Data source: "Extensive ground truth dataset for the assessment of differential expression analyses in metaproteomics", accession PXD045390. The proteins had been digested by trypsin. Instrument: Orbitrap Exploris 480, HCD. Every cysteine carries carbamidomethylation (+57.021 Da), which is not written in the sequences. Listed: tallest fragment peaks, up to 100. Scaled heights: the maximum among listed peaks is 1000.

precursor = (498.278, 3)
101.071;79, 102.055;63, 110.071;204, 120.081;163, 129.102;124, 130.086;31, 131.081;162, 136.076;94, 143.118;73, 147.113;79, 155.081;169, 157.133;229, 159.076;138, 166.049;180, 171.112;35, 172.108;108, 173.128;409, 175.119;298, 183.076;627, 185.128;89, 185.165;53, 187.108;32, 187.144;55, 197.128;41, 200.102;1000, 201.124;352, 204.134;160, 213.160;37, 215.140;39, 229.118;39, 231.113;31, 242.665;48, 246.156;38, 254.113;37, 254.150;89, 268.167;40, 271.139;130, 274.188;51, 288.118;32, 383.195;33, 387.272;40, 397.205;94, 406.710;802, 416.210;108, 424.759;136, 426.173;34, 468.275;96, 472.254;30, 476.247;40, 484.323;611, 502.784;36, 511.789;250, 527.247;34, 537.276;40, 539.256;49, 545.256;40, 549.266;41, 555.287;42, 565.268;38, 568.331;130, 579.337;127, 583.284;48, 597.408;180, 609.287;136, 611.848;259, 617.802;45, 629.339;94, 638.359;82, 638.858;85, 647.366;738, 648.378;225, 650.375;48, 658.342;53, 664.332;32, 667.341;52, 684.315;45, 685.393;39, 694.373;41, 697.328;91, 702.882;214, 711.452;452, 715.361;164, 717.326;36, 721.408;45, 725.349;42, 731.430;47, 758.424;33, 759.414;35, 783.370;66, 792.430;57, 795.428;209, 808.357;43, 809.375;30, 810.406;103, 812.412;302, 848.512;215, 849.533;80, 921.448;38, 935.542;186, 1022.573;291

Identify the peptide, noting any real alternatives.
1. AQASISSHNLPLVR (firm)

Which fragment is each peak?
immonium Q at 101.071 | immonium H at 110.071 | internal AS-CO at 131.081 | internal AS at 159.076 | a2 at 172.108 | internal SI-CO at 173.128 | y1 at 175.119 | b2-NH3 at 183.076 | internal LV-CO at 185.165 | b2 at 200.102 | internal SI at 201.124 | internal LV at 213.160 | y4++ at 242.665 | b3-NH3 at 254.113 | b3 at 271.139 | y2 at 274.188 | y3 at 387.272 | y7++ at 424.759 | internal SSHN at 426.173 | y8++ at 468.275 | y4 at 484.323 | y9-H2O++ at 502.784 | y9++ at 511.789 | y10++ at 568.331 | y5 at 597.408 | y11++ at 611.848 | y12-H2O++ at 638.359 | y12-NH3++ at 638.858 | y12++ at 647.366 | y13-NH3++ at 702.882 | y6 at 711.452 | y7 at 848.512 | y8 at 935.542 | y9 at 1022.573

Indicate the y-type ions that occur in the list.
y1, y2, y3, y4, y5, y6, y7, y8, y9, y10, y11 and y12.

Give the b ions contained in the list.
b2 and b3.

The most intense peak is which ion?
The ion observed at m/z 200.102 is b2. It represents the first 2 residues (AQ), charge 1+.

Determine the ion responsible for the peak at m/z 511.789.
Peak m/z 511.789 -> y9++: the last 9 residues (SSHNLPLVR), charge 2+.